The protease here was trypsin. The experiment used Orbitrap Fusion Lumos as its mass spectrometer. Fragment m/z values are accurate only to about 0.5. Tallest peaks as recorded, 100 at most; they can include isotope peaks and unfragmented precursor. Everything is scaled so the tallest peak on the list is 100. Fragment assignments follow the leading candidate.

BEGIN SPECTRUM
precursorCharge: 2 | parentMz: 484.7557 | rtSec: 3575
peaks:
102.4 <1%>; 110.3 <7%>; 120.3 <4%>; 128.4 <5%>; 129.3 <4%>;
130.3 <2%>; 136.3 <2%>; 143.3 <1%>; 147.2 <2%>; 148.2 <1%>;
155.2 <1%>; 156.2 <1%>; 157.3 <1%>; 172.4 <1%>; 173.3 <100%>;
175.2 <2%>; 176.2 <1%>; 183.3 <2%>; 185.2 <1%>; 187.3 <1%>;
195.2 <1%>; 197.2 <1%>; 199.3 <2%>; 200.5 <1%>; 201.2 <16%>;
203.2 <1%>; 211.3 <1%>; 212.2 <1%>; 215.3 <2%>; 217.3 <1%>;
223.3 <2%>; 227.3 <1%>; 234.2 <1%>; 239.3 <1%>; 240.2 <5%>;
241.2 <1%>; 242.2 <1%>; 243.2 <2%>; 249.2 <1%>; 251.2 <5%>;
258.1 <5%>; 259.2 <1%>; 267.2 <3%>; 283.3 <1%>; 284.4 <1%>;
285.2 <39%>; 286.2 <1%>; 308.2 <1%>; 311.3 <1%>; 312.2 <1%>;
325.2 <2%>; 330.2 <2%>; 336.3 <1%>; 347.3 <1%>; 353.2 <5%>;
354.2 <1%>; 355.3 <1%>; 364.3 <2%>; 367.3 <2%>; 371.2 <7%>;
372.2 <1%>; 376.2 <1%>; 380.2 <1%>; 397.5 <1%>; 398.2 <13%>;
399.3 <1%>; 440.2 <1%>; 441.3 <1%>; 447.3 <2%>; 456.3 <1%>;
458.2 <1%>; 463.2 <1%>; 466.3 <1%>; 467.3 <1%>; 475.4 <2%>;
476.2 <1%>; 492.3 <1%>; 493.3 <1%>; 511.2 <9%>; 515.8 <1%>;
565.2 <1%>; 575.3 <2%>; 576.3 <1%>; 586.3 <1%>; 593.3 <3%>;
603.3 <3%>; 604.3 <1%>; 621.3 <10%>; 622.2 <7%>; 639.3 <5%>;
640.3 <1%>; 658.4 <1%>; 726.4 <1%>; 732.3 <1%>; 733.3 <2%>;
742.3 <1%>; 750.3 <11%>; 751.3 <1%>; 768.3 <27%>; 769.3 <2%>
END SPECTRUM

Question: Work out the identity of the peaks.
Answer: a2 (173.3), y2 (285.2), y6 (768.3), b2 (201.2), y3 (398.2), y5-H2O (621.3), y4 (511.2), y5 (639.3), y2-H2O (267.2), y6 13C (769.3), y3 13C (399.3), y5 13C (640.3)

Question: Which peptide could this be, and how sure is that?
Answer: SIEQLLHE
Conf.: firm, 99%

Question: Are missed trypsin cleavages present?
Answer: None were missed.

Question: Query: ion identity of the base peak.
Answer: The peak at m/z 173.3 belongs to a2, i.e. the first 2 residues (SI), charge 1+, minus CO.

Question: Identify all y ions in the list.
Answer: y2, y3, y4, y5 and y6.

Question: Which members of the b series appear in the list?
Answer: b2.